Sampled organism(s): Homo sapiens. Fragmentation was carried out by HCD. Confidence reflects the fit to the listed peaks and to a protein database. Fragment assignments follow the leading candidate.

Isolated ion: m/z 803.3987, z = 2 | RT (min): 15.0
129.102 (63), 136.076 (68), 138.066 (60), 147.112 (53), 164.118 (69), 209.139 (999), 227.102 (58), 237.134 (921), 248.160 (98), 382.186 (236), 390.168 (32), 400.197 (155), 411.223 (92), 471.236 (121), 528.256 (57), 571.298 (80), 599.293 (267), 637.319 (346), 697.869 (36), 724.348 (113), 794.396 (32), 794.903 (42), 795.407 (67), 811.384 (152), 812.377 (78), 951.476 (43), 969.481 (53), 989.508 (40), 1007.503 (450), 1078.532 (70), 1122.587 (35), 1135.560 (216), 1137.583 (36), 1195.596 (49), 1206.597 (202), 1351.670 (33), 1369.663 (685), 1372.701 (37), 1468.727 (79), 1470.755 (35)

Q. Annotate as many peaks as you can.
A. y1+ +K (147.112), y2+ +T (248.160), y3+ +Y (411.223), y5+ +PE (637.319), y6+ +S (724.348), y7+ +S (811.384), y9+ +PV (1007.503), y10+ +A (1078.532), y11+ +G (1135.560), y12+ +A (1206.597), y13+ +Y (1369.663), y14+ +V (1468.727), b2+ +HV (237.134), b3+ +Y (400.197), b4+ +A (471.236), b5+ +G (528.256), b6+ +A (599.293), b8+ +PV (795.407), b10+ +SS (969.481), y1-H2O+ (129.102), b3-H2O+ (382.186), a2+ (209.139), a6+ (571.298), p-H2O++ (794.396), internal-PE (227.102), internal-PEY (390.168), immonium Y (136.076), p-H2O++ M+1 (794.903)

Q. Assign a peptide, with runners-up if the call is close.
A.
* HVYAGAPVSSPEYTK (very high)

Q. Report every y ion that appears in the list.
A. y1, y2, y3, y5, y6, y7, y9, y10, y11, y12, y13 and y14.

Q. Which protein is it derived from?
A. Ubiquitin-conjugating enzyme E2 K (UBE2K, P61086), residues 150 to 164.

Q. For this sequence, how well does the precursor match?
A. Calculated m/z 803.3990 implies an error of -0.4 ppm.

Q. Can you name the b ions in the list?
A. b2, b3, b4, b5, b6, b8 and b10.